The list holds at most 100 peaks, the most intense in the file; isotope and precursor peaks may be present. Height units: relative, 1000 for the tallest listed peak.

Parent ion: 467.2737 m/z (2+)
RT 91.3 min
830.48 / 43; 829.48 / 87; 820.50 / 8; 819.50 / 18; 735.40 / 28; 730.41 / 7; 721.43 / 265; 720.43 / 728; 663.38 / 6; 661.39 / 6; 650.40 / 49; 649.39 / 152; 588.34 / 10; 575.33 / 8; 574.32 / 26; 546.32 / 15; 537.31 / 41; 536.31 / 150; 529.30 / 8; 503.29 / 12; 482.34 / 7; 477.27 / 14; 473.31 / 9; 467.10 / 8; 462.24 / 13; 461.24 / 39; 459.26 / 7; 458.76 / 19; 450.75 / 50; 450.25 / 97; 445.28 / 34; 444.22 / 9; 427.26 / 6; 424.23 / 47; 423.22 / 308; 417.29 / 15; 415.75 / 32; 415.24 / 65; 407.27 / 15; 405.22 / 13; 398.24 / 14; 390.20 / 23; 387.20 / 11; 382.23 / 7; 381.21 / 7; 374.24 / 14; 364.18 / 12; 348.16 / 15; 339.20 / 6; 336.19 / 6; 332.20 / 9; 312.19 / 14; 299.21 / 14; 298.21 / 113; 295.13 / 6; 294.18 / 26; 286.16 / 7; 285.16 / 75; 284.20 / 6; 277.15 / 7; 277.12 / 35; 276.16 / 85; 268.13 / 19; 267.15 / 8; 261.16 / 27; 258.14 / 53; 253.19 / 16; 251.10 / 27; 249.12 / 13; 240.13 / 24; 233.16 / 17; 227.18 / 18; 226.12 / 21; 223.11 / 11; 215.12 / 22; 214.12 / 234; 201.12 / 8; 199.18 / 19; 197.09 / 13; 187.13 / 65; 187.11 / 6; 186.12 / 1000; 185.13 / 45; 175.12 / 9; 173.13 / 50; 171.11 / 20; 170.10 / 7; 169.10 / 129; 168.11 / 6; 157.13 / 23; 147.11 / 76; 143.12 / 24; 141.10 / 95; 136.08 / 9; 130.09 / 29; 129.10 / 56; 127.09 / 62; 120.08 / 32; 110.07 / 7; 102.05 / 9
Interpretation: NVALIFEK
P(correct): 99%
Could also be: none in contention
Mods: none
Theoretical neutral mass: 932.5331 Da
Mass error: -0.3 ppm
Share of listed intensity explained: 77%
Bond coverage: 7 of 7
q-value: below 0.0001
Measured neutral mass: 932.533 Da
Residues whose order the peaks leave open: none
Assignments: 147.11 (y1 +K); 276.16 (y2 +E); 423.22 (y3 +F); 536.31 (y4 +I); 649.39 (y5 +L); 720.43 (y6 +A); 819.50 (y7 +V); 214.12 (b2 +NV); 285.16 (b3 +A); 398.24 (b4 +L); 129.10 (y1-H2O); 130.09 (y1-NH3); 258.14 (y2-H2O); 405.22 (y3-H2O); 197.09 (b2-NH3); 267.15 (b3-H2O); 268.13 (b3-NH3); 381.21 (b4-NH3); 186.12 (a2); 458.76 (precursor-NH3++); 143.12 (internal-VA-CO); 157.13 (internal-AL-CO); 171.11 (internal-VA); 185.13 (internal-AL); 199.18 (internal-LI-CO); 227.18 (internal-LI); 233.16 (internal-IF-CO); 249.12 (internal-FE-CO); 261.16 (internal-IF); 277.12 (internal-FE); 284.20 (internal-VAL); 298.21 (internal-ALI); 374.24 (internal-LIF); 390.20 (internal-IFE); 445.28 (internal-ALIF); 503.29 (internal-LIFE); 102.05 (immonium E); 120.08 (immonium F); 187.13 (a2 isotope); 215.12 (b2 isotope); 286.16 (b3 isotope); 299.21 (internal-ALI isotope); 424.23 (y3 isotope); 459.26 (precursor-NH3++ isotope); 537.31 (y4 isotope); 650.40 (y5 isotope); 721.43 (y6 isotope); 820.50 (y7 isotope)

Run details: Recorded for this sample: material: cell lysate; treatment: vehicle (DMSO); time: 4 h. The enzyme used for digestion was trypsin. Data were collected on Orbitrap Fusion.